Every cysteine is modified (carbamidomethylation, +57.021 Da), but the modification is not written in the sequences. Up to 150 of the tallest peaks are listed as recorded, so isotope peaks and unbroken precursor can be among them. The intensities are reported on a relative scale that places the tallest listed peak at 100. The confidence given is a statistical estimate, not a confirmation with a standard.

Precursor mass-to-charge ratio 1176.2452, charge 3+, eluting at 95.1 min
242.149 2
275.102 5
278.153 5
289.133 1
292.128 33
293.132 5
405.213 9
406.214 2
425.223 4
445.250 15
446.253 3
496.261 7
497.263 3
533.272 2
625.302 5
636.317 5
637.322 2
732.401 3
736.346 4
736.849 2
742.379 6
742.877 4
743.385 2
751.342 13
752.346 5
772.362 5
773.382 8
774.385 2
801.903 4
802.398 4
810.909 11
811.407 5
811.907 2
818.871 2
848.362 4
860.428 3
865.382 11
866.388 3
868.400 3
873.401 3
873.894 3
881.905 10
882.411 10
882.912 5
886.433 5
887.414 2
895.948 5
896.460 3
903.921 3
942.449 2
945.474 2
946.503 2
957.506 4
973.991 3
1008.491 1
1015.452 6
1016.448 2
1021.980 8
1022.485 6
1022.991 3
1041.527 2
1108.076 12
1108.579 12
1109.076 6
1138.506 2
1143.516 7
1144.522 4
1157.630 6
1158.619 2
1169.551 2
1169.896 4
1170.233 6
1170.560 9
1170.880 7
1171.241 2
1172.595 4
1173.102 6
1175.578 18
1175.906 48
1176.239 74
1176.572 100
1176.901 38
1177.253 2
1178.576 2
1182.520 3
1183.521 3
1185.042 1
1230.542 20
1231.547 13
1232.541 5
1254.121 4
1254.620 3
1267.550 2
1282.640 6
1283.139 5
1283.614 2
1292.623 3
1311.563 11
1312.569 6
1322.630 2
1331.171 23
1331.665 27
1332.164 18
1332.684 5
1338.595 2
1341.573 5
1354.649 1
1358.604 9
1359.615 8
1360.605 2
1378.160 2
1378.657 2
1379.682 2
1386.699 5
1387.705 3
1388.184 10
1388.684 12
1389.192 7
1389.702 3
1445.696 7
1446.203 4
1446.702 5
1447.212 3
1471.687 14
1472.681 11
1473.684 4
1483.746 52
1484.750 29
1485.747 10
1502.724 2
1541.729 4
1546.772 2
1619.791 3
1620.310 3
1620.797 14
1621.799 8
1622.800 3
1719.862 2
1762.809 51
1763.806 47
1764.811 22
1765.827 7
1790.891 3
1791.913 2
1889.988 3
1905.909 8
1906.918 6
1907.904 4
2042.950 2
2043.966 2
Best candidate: KCFSIDNPGYEPEVVAVHPGGDTVAIGGVDGNVR picked at isotope +1 90%
Mods: only the fixed ones | Chemical formula: C153H237N43O51S | Explained intensity: 63% | Cleavages seen: 18 of 33 | Source protein: WD repeat-containing protein 1 (WDR1, O75083) | Residues: 437-470 | Measured neutral mass: 3525.714 Da (M+1 peak) | Residues whose order the peaks leave open: K1-C2, F3-I5, P12-V14, G20-D22, T23-V24, A25-I26, G27-D30, G31-R34
Peak labels: 445.250 = y4, 773.382 = y8, 957.506 = y10, 1157.630 = y12, 1386.699 = y15, 1483.746 = y16, 742.379 = y16++, 1620.797 = y17, 810.909 = y17++, 1719.862 = y18, 860.428 = y18++, 1790.891 = y19, 895.948 = y19++, 1889.988 = y20, 1108.076 = y23++, 1172.595 = y24++, 1254.121 = y25++, 1282.640 = y26++, 1331.171 = y27++, 1388.184 = y28++, 1445.696 = y29++, 289.133 = b2, 636.317 = b5, 751.342 = b6, 865.382 = b7, 1182.520 = b10, 1311.563 = b11, 818.871 = b14++, 868.400 = b15++, 903.921 = b16++, 1905.909 = b17, 2042.950 = b18, 1021.980 = b18++, 1185.042 = b22++, 801.903 = y17-H2O++, 1322.630 = y27-NH3++, 1379.682 = y28-NH3++, 848.362 = b7-NH3, 1169.896 = parent-H2O+++, 1175.906 = parent+++, 242.149 = internal AIG, 446.253 = y4 isotope, 637.322 = b5 isotope, 742.877 = y16++ isotope, 743.385 = y16++ 2nd isotope, 752.346 = b6 isotope, 774.385 = y8 isotope, 802.398 = y17-H2O++ isotope, 811.407 = y17++ isotope, 811.907 = y17++ 2nd isotope, 866.388 = b7 isotope, 1022.485 = b18++ isotope, 1022.991 = b18++ 2nd isotope, 1108.579 = y23++ isotope, 1109.076 = y23++ 2nd isotope, 1170.233 = parent-H2O+++ isotope, 1170.560 = parent-H2O+++ 2nd isotope, 1173.102 = y24++ isotope, 1176.239 = parent+++ isotope, 1176.572 = parent+++ 2nd isotope, 1176.901 = parent+++ 3rd isotope, 1183.521 = b10 isotope, 1254.620 = y25++ isotope, 1283.139 = y26++ isotope, 1312.569 = b11 isotope, 1331.665 = y27++ isotope, 1332.164 = y27++ 2nd isotope, 1387.705 = y15 isotope, 1388.684 = y28++ isotope, 1389.192 = y28++ 2nd isotope, 1389.702 = y28++ 3rd isotope, 1446.203 = y29++ isotope, 1446.702 = y29++ 2nd isotope, 1447.212 = y29++ 3rd isotope, 1484.750 = y16 isotope, 1485.747 = y16 2nd isotope, 1621.799 = y17 isotope, 1622.800 = y17 2nd isotope, 1906.918 = b17 isotope, 2043.966 = b18 isotope

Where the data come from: Derived from Homo sapiens. Recorded for this sample: material: colon mucosal biopsy (sigmoid colon); clinical group: healthy; treatment: RNAlater; time: 0 min before stabilization; method: label-free nanoLC-MS/MS, Q Exactive Plus, positive HCD. enzyme=trypsin. Frag. method: HCD.